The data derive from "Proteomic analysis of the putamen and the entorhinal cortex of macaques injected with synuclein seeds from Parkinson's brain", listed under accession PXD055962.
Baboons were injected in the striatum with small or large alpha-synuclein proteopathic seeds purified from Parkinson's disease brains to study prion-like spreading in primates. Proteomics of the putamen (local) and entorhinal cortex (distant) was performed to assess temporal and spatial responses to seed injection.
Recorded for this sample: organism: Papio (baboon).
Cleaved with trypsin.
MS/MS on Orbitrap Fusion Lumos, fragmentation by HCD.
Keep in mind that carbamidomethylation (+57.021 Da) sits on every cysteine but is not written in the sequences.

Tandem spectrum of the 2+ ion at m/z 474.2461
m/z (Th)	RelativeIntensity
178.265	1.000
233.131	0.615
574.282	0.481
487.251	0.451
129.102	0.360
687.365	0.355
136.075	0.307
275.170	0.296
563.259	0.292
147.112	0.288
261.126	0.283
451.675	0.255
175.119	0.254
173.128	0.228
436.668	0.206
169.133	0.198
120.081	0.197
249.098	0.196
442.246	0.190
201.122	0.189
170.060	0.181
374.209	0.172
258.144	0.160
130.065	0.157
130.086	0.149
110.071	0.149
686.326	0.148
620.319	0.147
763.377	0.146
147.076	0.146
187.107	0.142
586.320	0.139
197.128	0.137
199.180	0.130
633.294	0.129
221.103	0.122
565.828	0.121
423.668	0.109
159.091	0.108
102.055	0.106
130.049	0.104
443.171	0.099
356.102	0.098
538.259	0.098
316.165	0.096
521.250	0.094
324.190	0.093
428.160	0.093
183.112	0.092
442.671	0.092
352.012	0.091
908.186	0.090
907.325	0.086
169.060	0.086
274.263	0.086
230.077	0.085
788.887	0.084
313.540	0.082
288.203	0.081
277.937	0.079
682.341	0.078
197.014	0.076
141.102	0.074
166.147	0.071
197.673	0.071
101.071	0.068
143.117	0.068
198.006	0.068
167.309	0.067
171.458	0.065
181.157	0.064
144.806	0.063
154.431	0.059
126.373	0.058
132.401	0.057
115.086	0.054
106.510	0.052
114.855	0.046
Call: M[Oxidation]LLSPDQK - 99%
Formula: C40H70N10O14S
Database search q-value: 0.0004
From protein: Hepatic and glial cell adhesion molecule (HEPACAM, A0A8I5NER0)
Neutral mass: 946.478 Da
Residues whose order the peaks leave open: M1-L2, P5-D6
Peak annotations: [(147.112, "y1"), (275.170, "y2"), (487.251, "y4"), (574.282, "y5"), (687.365, "y6"), (261.126, "b2"), (374.209, "b3"), (129.102, "y1-H2O"), (130.086, "y1-NH3"), (258.144, "y2-NH3"), (197.128, "b2-CH4SO"), (233.131, "a2"), (442.246, "p-CH4SO++"), (101.071, "imm(Q)")]